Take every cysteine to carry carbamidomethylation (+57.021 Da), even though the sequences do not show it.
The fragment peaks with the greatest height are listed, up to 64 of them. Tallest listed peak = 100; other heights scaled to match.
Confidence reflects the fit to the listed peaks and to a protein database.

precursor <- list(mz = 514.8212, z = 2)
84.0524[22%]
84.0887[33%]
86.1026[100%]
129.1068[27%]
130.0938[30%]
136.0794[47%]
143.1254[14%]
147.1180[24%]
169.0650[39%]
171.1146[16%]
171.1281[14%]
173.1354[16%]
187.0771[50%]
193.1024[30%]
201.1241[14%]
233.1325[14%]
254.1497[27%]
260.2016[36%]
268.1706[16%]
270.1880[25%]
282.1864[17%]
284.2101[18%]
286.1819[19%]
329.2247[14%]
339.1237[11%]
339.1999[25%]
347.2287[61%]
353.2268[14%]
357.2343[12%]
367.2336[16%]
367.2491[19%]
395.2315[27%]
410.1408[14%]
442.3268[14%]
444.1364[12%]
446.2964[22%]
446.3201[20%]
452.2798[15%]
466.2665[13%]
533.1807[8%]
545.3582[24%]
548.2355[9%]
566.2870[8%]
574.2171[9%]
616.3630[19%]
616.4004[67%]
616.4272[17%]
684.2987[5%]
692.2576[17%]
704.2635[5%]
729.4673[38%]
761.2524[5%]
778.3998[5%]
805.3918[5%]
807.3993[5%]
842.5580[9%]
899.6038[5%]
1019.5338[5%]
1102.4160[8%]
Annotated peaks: 147.12 (y1), 169.07 (b2-H2O), 187.08 (b2), 260.20 (y2), 329.22 (y3-H2O), 347.23 (y3), 395.23 (b4-H2O), 446.30 (y4), 466.27 (b5-H2O), 545.36 (y5), 616.40 (y6), 729.47 (y7), 842.56 (y8), 899.60 (y9)
Peptide call: EGLIAVVSLK
Confidence: 99%
Formula: C47H85N11O14
Theoretical neutral mass: 1027.6277 Da
Matched intensity: 35%
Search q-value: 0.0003
Observed mass: 1027.628 Da
Order taken from the database: none

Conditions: Sample details: organism: Helicobacter pylori. Protease used: trypsin.